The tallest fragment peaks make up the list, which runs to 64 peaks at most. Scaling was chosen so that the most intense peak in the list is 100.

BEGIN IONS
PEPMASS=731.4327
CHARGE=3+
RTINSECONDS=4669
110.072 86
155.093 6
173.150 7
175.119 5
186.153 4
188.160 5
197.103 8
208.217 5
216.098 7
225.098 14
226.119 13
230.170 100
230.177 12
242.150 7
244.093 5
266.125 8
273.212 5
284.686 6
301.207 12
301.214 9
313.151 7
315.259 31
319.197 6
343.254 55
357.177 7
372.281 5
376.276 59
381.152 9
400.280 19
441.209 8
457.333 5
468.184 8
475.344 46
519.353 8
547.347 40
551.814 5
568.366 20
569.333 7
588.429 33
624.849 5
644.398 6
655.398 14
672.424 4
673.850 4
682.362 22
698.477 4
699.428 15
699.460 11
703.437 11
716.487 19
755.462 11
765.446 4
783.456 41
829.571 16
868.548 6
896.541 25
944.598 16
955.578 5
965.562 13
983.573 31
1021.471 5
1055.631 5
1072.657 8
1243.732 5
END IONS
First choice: [TMT6plex]-LPQSQLSHQDLQLVK[TMT6plex]
Confidence in the match: 99%
Elemental formula: C92[13C]8H168N24[15N]2O28
Calculated mass: 2191.2730 Da
Precursor error: +1.5 ppm
Explained intensity: 79%
Bond coverage: 13 of 14
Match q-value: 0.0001
Protein: Ribosomal protein S6 kinase alpha-1 (RPS6KA1, Q15418)
Measured neutral mass: 2191.276 Da
Peak annotations: 110.072 (immonium H); 197.103 (internal SH-CO); 216.098 (internal QS); 225.098 (internal SH); 226.119 (internal PQ); 230.170 (tag ion); 242.150 (internal QL); 244.093 (internal QD); 266.125 (internal HQ); 313.151 (internal PQS); 315.259 (a1); 343.254 (b1); 357.177 (internal QDL); 376.276 (y1); 381.152 (internal HQD); 441.209 (internal PQSQ); 457.333 (y2-H2O); 468.184 (internal SHQD); 475.344 (y2); 551.814 (b8-H2O++); 568.366 (b3); 588.429 (y3); 624.849 (b9++); 655.398 (b4); 673.850 (b10-NH3++); 682.362 (b10++); 698.477 (y4-H2O); 699.460 (y4-NH3); 716.487 (y4); 755.462 (a5); 765.446 (b5-H2O); 783.456 (b5); 829.571 (y5); 868.548 (a6); 896.541 (b6); 944.598 (y6); 955.578 (a7); 965.562 (b7-H2O); 983.573 (b7); 1055.631 (y7-NH3); 1072.657 (y7)

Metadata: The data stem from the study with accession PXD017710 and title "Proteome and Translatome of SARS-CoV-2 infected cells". Sample source (organism): Homo sapiens. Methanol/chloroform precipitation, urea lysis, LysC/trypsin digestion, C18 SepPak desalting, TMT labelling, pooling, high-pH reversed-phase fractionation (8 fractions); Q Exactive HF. Sample details: run type: fraction series; material: cells; fraction: 8. The peptides result from digestion with trypsin. Instrument = Q Exactive HF; fragmentation = HCD.